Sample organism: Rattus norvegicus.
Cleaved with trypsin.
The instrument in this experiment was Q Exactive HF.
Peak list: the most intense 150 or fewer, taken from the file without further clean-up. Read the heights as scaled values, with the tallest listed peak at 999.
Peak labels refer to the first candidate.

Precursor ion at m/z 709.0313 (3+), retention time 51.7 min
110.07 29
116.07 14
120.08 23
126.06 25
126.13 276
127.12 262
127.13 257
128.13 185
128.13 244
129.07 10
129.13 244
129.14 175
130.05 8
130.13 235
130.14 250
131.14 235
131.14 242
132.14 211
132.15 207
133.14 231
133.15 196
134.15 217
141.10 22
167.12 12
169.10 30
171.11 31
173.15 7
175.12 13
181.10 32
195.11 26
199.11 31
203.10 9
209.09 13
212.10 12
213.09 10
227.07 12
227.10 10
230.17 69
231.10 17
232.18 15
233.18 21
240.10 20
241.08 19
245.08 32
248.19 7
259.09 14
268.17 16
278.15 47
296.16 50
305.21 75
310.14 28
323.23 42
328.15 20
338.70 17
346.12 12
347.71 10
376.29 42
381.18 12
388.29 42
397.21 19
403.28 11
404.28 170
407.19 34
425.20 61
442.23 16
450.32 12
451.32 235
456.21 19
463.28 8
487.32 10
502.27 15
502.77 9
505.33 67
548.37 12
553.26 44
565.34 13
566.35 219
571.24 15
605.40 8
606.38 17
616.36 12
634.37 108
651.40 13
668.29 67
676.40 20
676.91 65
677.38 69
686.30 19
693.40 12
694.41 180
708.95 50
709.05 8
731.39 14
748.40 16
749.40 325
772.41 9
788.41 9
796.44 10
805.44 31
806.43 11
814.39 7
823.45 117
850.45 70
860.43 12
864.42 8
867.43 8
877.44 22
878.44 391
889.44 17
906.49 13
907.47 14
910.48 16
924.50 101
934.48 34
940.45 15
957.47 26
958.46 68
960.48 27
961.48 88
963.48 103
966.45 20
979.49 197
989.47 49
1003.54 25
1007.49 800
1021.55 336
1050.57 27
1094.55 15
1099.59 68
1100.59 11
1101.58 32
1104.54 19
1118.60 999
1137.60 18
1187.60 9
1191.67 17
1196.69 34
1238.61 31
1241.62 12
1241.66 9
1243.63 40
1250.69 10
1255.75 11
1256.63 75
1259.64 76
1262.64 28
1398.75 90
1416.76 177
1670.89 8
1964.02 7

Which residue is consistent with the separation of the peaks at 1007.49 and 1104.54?
The separation is 97.05, consistent with proline (P) at residue mass 97.05.

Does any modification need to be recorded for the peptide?
Yes, the following: a TMTpro tag on the N-terminus and a TMTpro tag on K13.

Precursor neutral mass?
(m/z − 1.00728) × 3 = 2124.072 Da.

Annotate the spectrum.
- 451.32: y1 +K(tmtpro)
- 566.35: y2 +D
- 694.41: y3 +Q
- 347.71: y3++
- 823.45: y4 +E
- 924.50: y5 +T
- 1021.55: y6 +P
- 1118.60: y7 +P
- 404.28: b1 +(tmtpro)-V
- 505.33: b2 +T
- 634.37: b3 +E
- 749.40: b4 +D
- 878.44: b5 +E
- 1007.49: b6 +E
- 1104.54: b7 +P
- 676.40: y3-H2O
- 677.38: y3-NH3
- 338.70: y3-H2O++
- 805.44: y4-H2O
- 806.43: y4-NH3
- 906.49: y5-H2O
- 907.47: y5-NH3
- 1003.54: y6-H2O
- 502.27: y6-H2O++
- 502.77: y6-NH3++
- 1101.58: y7-NH3
- 487.32: b2-H2O
- 616.36: b3-H2O
- 731.39: b4-H2O
- 860.43: b5-H2O
- 989.47: b6-H2O
- 376.29: a1
- 606.38: a3
- 850.45: a5
- 979.49: a6
- 167.12: int(PP-CO)
- 171.11: int(PT-CO)
- 181.10: int(PT-H2O)
- 195.11: int(PP)
- 199.11: int(PT)
- 203.10: int(TE-CO)
- 209.09: int(EP-H2O)
- 213.09: int(TE-H2O)
- 227.07: int(ED-H2O)
- 227.10: int(EP)
- 231.10: int(TE)
- 241.08: int(EE-H2O)
- 245.08: int(ED)
- 259.09: int(EE)
- 278.15: int(PPT-H2O)
- 296.16: int(PPT)
- 310.14: int(PTE-H2O)
- 328.15: int(PTE)
- 346.12: int(TED)
- 425.20: int(EPPT)
- 456.21: int(PTEQ)
- 553.26: int(PPTEQ)
- 571.24: int(PTEQD)
- 668.29: int(PPTEQD)
- 305.21: cleaved tag
- 126.13: reporter ion
- 127.12: reporter ion
- 127.13: reporter ion
- 128.13: reporter ion
- 128.13: reporter ion
- 129.13: reporter ion
- 129.14: reporter ion
- 130.13: reporter ion
- 130.14: reporter ion
- 131.14: reporter ion
- 131.14: reporter ion
- 132.14: reporter ion
- 132.15: reporter ion
- 133.14: reporter ion
- 133.15: reporter ion
- 134.15: reporter ion

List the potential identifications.
(tmtpro)-VTEDEEPPTEQDK(tmtpro) (confidence 99%)

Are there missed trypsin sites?
None.

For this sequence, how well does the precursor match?
The error is +0.1 ppm, given a calculated m/z of 709.0313.

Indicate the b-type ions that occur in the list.
b1, b2, b3, b4, b5, b6 and b7.

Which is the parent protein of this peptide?
Importin N-terminal domain-containing protein (Ipo11, A0ABK0LEZ4), residues 914 to 926; the same sequence is also encoded elsewhere (other genes: 1).